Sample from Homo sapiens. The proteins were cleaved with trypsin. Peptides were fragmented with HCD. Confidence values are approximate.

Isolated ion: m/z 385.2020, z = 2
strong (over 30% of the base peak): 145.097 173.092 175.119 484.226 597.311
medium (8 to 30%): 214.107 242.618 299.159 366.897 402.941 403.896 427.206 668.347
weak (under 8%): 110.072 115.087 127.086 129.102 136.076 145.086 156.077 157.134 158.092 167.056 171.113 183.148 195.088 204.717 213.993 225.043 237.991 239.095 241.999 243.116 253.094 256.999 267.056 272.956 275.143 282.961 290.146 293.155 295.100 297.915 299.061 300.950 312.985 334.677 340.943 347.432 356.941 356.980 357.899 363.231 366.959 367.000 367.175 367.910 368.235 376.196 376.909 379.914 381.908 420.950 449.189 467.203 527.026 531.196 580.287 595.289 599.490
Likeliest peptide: TAIGHDR
Probability: 0.99
Formula: C31H52N12O11
Precursor error: +2.1 ppm
Protein's organism: Homo sapiens
Observed mass: 768.389 Da
Annotated peaks: 110.072: immonium H, 145.097: a2, 158.092: y1-NH3, 171.113: IG internal, 173.092: b2, 175.119: y1, 195.088: GH internal, 242.618: y4++, 253.094: HD internal, 290.146: y2, 299.159: y5++, 334.677: y6++, 376.196: precursor-H2O++, 427.206: y3, 467.203: y4-NH3, 484.226: y4, 580.287: y5-NH3, 595.289: b6, 597.311: y5, 668.347: y6